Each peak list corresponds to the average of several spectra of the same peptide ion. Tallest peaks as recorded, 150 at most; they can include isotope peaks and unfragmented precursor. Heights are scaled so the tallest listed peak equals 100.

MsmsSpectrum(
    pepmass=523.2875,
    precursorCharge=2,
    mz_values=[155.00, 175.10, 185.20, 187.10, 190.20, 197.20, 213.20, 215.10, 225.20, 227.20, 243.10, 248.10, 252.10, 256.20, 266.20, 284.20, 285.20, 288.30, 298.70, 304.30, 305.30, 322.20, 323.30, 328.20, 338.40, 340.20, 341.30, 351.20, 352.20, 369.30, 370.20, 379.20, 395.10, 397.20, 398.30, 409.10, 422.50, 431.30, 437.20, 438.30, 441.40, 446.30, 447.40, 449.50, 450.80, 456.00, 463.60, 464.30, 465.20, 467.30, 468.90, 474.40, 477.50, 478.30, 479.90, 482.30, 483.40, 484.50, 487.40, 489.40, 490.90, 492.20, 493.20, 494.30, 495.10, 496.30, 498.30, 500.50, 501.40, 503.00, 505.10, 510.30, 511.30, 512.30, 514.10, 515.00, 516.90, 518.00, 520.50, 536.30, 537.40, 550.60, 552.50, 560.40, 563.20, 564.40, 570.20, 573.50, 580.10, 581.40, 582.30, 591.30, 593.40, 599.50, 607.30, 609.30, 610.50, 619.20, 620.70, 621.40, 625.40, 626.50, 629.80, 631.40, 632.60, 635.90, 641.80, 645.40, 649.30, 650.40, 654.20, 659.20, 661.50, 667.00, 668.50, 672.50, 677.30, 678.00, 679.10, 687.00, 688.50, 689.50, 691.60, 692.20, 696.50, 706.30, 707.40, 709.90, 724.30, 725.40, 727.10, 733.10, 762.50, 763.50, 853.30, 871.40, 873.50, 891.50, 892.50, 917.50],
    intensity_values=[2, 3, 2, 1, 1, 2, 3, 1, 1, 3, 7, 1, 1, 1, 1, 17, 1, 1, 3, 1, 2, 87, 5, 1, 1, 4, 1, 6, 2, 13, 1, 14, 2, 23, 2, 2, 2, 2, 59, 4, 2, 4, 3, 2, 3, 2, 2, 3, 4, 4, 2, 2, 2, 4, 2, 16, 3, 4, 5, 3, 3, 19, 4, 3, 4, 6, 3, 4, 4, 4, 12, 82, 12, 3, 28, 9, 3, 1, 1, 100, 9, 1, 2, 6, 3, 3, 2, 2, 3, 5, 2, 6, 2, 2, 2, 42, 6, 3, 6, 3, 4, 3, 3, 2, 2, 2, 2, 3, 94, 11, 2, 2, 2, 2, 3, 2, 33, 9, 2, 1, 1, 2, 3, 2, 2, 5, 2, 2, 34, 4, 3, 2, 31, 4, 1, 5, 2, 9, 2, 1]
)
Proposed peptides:
- GPELLVDFR (99%)
Chemical formula: C48H76N12O14
Theoretical neutral mass: 1044.5604 Da
Bonds covered: 7 of 8
Organism: Schizosaccharomyces pombe
Ion assignments: 175.10 -> y1, 322.20 -> y2, 437.20 -> y3, 536.30 -> y4, 649.30 -> y5, 762.50 -> y6, 891.50 -> y7, 155.00 -> b2, 284.20 -> b3, 397.20 -> b4, 510.30 -> b5, 609.30 -> b6, 724.30 -> b7, 871.40 -> b8, 631.40 -> y5-H2O, 873.50 -> y7-H2O, 379.20 -> b4-H2O, 492.20 -> b5-H2O, 369.30 -> a4, 482.30 -> a5, 514.10 -> prec-H2O²⁺, 398.30 -> b4 13C, 438.30 -> y3 13C, 493.20 -> b5-H2O 13C, 511.30 -> b5 13C, 537.40 -> y4 13C, 650.40 -> y5 13C, 725.40 -> b7 13C, 763.50 -> y6 13C, 892.50 -> y7 13C

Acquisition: Sample: Schizosaccharomyces pombe. Fragmentation was done with CID. The fragment scans are low resolution (about ±0.5 m/z).